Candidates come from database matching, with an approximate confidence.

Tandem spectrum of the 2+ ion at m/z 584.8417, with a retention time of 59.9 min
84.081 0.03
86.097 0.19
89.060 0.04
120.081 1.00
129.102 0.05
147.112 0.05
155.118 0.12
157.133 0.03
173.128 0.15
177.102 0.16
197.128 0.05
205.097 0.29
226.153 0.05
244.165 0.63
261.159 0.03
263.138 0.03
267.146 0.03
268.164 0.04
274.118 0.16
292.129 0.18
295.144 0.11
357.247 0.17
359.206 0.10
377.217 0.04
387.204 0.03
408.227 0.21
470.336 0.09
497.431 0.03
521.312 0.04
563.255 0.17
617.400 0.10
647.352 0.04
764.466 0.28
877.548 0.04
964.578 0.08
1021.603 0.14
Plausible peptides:
  FGSIFFLLPK (99%)
Mods: none
Elemental formula: C61H89N11O12
Monoisotopic mass: 1167.6692 Da
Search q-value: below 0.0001
Protein: mannose-6-phosphate isomerase (NEZAVI_LOCUS9194, A0A9P0HD94)
Position in protein: 365-374
Protein's organism: Nezara viridula
Residues the ladder does not order: none
Peak identities: y1 147.112, y2 244.165, y3 357.247, y4 470.336, y5 617.400, y6 764.466, y7 877.548, y8 964.578, y9 1021.603, b2 205.097, b3 292.129, y1-H2O 129.102, y2-H2O 226.153, b3-H2O 274.118, b4-H2O 387.204, a2 177.102, internal IF 261.159, internal FF-CO 267.146, internal FF 295.144, internal IFF 408.227, internal IFFL 521.312, imm. K-NH3 84.081, imm. L/I 86.097, imm. F 120.081

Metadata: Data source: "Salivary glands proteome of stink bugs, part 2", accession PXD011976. Sample species: Nezara viridula. The sample: material: salivary glands; sex and stage: mature female; extract: soluble protein extract, trypsin digest. Protease used: trypsin. Mass spectrometer used: Q Exactive Plus.